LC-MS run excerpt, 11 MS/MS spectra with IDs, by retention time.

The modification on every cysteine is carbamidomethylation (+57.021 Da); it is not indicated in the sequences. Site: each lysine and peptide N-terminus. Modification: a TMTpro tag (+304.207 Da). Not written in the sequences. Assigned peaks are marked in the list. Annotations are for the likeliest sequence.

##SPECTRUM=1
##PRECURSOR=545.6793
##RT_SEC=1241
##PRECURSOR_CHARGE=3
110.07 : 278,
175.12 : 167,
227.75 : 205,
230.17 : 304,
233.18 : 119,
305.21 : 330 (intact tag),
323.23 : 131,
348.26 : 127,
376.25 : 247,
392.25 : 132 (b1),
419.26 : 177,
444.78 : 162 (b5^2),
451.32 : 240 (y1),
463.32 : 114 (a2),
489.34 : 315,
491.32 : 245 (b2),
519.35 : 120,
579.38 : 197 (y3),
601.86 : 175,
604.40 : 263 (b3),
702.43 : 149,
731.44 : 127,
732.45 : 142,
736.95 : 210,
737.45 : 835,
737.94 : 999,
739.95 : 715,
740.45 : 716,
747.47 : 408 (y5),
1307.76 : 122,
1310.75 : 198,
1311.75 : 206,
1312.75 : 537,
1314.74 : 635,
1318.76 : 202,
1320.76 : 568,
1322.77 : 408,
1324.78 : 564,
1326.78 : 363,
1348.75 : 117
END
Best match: SVLQRPAGAK
Assignment confidence: firm, 99%
Not ruled out: none found
Molecular formula: C60[13C]14H129N17[15N]4O19
Backbone bonds with an ion: 6 of 9
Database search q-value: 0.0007
Neutral mass: 1634.016 Da

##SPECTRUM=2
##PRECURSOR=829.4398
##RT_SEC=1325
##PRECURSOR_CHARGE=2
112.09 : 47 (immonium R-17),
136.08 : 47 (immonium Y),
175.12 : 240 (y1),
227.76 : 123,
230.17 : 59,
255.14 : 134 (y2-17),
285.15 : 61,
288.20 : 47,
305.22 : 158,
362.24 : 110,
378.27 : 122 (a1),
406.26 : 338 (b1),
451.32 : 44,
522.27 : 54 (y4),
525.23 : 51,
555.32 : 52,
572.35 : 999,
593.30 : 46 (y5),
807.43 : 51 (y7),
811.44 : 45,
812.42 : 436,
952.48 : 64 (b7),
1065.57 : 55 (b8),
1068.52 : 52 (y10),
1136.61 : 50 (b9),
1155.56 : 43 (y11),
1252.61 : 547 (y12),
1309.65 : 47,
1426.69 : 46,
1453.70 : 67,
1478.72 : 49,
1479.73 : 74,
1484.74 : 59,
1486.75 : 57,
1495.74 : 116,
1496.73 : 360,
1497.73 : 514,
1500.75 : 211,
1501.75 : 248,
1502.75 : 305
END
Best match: TPSSSSTLAYSPR
Assignment confidence: firm, 99%
Not ruled out: none found
Molecular formula: C65[13C]7H117N17[15N]2O25
Backbone bonds with an ion: 8 of 12
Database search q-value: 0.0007
Neutral mass: 1656.865 Da

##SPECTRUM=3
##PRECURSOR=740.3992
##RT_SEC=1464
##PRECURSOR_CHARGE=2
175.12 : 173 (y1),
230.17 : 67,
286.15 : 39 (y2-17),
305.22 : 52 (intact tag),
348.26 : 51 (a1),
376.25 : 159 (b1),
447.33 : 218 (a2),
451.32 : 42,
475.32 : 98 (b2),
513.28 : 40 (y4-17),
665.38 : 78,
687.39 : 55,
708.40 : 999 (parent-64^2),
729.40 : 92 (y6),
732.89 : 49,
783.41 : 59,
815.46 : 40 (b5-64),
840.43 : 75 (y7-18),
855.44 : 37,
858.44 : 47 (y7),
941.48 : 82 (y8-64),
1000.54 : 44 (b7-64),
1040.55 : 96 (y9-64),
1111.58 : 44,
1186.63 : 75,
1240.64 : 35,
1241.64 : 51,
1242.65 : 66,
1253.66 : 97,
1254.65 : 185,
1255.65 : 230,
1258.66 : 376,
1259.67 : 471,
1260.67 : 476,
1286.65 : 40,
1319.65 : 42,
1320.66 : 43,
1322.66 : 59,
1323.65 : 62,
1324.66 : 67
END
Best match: AVM[Oxidation]EQANLQR
Assignment confidence: firm, 99%
Not ruled out: none found
Molecular formula: C55[13C]7H107N17[15N]2O20S
Backbone bonds with an ion: 5 of 9
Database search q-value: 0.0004
Neutral mass: 1478.784 Da

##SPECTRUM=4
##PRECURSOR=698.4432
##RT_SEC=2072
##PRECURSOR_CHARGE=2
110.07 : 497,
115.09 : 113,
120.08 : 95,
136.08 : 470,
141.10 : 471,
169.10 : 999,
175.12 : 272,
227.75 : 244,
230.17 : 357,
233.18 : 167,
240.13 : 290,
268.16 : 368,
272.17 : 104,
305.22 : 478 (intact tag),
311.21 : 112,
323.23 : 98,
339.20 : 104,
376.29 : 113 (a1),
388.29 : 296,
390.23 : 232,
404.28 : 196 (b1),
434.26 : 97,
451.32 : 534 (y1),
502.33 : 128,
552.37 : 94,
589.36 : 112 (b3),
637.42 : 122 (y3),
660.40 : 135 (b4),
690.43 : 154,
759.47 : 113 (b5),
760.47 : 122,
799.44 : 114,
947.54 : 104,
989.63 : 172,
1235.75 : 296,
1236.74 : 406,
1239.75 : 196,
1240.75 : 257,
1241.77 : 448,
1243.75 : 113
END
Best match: VANAVSVK
Assignment confidence: good, 90%
Not ruled out: none found
Molecular formula: C50[13C]14H112N12[15N]4O17
Backbone bonds with an ion: 5 of 7
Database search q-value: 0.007
Neutral mass: 1394.872 Da

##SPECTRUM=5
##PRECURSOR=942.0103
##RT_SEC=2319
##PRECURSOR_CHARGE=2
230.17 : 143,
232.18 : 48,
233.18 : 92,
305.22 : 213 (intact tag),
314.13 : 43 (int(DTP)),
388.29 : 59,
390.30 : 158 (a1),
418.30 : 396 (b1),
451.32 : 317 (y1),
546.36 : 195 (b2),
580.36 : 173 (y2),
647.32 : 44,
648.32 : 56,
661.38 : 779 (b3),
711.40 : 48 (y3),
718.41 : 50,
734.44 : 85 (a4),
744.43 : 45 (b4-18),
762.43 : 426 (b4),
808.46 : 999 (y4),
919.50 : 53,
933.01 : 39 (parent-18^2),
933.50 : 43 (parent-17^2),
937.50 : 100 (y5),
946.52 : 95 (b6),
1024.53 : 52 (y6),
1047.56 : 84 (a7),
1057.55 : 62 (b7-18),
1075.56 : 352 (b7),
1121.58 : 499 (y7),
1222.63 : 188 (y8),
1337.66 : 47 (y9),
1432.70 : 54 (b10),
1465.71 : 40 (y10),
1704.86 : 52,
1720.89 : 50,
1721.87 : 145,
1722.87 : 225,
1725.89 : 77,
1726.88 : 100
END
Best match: LQDTPSEPMEK
Assignment confidence: firm, 99%
Not ruled out: none found
Molecular formula: C69[13C]14H137N15[15N]4O27S
Backbone bonds with an ion: 10 of 10
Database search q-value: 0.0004
Neutral mass: 1882.006 Da

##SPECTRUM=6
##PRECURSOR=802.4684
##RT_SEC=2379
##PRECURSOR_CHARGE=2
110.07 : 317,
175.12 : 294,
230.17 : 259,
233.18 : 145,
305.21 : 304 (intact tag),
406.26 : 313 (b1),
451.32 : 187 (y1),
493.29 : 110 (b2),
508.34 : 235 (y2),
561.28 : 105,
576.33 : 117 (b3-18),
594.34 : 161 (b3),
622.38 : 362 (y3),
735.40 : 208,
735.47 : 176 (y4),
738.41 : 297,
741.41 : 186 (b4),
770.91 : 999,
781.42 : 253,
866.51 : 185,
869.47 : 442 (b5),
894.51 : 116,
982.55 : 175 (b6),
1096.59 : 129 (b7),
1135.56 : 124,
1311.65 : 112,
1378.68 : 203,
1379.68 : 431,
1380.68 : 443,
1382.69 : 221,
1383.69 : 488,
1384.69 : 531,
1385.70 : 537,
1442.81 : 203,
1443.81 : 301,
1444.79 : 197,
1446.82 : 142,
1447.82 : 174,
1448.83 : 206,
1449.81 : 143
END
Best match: TSTFQINGK
Assignment confidence: firm, 99%
Not ruled out: none found
Molecular formula: C59[13C]14H120N14[15N]4O21
Backbone bonds with an ion: 8 of 8
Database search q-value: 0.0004
Neutral mass: 1602.922 Da

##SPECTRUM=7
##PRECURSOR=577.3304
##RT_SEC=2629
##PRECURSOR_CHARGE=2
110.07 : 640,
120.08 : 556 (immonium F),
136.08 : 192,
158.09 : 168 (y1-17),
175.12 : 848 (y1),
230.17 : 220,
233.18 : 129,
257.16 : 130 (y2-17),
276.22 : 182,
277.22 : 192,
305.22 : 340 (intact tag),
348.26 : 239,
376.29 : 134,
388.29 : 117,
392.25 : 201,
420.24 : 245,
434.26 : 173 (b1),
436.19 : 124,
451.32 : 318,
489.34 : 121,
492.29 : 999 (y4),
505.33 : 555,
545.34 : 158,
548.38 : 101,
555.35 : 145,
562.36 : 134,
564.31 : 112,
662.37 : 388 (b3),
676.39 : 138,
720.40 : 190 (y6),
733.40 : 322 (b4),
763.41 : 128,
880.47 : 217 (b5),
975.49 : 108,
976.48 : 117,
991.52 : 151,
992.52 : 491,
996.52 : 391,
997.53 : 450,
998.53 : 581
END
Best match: EIDAFVR
Assignment confidence: good, 95%
Not ruled out: none found
Molecular formula: C46[13C]7H85N11[15N]2O15
Backbone bonds with an ion: 5 of 6
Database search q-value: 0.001
Neutral mass: 1152.646 Da

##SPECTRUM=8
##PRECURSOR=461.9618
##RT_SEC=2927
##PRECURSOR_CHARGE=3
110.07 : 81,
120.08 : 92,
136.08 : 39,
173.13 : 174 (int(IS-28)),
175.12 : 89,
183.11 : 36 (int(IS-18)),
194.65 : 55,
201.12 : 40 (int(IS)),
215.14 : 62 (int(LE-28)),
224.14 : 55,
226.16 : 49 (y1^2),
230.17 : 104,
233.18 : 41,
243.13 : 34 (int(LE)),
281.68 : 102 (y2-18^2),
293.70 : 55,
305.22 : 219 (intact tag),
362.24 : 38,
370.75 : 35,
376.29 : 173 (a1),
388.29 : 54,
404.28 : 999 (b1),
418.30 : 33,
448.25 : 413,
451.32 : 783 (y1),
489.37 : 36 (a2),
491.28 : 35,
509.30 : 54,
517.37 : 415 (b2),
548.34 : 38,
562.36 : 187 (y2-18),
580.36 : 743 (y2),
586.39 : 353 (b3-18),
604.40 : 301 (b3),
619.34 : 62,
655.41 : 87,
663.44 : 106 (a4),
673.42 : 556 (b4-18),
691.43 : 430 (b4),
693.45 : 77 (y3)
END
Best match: VISSLEK
Assignment confidence: firm, 99%
Not ruled out: none found
Molecular formula: C50[13C]14H112N10[15N]4O18
Backbone bonds with an ion: 6 of 6
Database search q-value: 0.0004
Neutral mass: 1382.864 Da

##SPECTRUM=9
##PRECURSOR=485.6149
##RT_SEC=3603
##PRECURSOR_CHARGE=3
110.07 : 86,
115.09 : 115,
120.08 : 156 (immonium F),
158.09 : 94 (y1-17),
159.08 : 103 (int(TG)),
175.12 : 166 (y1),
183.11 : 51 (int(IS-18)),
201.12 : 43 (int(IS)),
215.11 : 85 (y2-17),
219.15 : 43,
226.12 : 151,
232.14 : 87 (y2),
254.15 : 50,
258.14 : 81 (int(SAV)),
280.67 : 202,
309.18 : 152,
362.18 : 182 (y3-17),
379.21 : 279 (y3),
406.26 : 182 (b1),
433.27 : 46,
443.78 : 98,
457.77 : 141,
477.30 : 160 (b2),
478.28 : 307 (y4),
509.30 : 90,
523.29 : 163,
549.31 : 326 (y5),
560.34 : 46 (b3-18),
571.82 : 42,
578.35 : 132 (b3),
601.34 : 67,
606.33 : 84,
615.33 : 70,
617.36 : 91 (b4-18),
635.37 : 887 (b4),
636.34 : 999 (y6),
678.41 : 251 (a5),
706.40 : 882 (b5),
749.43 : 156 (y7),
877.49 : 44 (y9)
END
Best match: TATGAISAVFGR
Assignment confidence: firm, 99%
Not ruled out: none found
Molecular formula: C58[13C]7H108N16[15N]2O19
Backbone bonds with an ion: 11 of 11
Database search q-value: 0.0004
Neutral mass: 1453.823 Da

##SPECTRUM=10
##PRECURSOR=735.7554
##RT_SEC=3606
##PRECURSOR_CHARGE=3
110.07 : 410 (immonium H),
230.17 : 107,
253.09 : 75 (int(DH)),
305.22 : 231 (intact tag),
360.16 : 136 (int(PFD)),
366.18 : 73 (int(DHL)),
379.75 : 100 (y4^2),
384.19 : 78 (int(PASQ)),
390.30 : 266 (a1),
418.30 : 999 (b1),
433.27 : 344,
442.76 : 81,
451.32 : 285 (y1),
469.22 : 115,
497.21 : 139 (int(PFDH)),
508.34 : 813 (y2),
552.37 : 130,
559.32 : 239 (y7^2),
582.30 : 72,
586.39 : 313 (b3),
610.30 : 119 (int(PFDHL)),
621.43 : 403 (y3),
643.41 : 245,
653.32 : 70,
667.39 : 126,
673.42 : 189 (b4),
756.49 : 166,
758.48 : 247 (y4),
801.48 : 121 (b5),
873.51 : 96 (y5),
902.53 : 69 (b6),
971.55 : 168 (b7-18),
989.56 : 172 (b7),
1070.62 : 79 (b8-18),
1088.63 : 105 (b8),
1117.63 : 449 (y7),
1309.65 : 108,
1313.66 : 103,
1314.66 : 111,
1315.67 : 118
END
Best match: IPASQTSVPFDHLGK
Assignment confidence: firm, 99%
Not ruled out: none found
Molecular formula: C88[13C]14H163N21[15N]4O28
Backbone bonds with an ion: 12 of 14
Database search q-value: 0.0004
Neutral mass: 2204.244 Da

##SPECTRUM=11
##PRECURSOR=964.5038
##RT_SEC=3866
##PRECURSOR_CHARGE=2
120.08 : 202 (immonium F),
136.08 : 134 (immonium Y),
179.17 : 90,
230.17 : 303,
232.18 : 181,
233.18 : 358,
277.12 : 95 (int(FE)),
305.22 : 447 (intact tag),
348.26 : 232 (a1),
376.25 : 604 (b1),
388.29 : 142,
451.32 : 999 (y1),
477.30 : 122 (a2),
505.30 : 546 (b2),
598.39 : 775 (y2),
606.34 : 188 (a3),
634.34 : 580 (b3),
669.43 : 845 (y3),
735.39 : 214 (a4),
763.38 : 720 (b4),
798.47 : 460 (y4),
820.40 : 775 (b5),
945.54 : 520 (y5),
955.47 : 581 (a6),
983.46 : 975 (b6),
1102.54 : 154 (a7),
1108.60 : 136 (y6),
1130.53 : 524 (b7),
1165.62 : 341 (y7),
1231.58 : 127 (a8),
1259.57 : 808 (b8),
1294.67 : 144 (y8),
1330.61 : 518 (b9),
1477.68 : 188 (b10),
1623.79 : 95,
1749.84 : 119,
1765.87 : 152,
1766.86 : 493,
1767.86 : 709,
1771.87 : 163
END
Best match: AEEEGYFEAFK
Assignment confidence: firm, 99%
Not ruled out: none found
Molecular formula: C77[13C]14H132N14[15N]4O27
Backbone bonds with an ion: 10 of 10
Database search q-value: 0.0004
Neutral mass: 1926.993 Da

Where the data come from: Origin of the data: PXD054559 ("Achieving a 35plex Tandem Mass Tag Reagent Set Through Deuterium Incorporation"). Source organism: Homo sapiens. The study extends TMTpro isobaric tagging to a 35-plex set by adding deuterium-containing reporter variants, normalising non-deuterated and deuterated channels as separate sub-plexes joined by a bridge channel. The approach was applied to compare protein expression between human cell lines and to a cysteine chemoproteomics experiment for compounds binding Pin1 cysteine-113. The sample: material: cells. Protein digestion was performed with trypsin. Fragment ions were generated by HCD.